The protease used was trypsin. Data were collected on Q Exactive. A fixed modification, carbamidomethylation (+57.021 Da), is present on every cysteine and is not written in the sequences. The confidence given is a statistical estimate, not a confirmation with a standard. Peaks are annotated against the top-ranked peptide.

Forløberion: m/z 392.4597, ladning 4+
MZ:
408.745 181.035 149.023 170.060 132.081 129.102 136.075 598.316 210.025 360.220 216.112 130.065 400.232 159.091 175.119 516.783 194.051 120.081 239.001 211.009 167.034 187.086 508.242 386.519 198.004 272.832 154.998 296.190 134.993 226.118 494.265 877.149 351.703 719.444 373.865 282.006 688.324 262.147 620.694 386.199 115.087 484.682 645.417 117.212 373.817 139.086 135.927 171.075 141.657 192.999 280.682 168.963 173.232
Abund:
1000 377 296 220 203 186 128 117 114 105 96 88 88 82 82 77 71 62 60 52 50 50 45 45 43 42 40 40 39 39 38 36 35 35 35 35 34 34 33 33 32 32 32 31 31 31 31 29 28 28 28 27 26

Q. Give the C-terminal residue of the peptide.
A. Arginine (R).

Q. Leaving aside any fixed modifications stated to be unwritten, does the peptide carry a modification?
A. No modifications to list.

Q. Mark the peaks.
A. 120.081 immonium F; 136.075 immonium Y; 159.091 immonium W; 175.119 y1+; 216.112 a2+; 226.118 internal-PQ; 272.832 y6+++; 296.190 y4++; 351.703 y5-NH3++; 360.220 y5++; 400.232 y6-NH3++; 408.745 y6++; 508.242 internal-KYTD; 516.783 y8++; 598.316 y9++

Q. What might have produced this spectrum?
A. GWKYTDPQFIRR
Confidence: 0.99
Alternatives: -

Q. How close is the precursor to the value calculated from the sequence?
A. The m/z should be 392.4599 in theory, so the error is -0.4 ppm.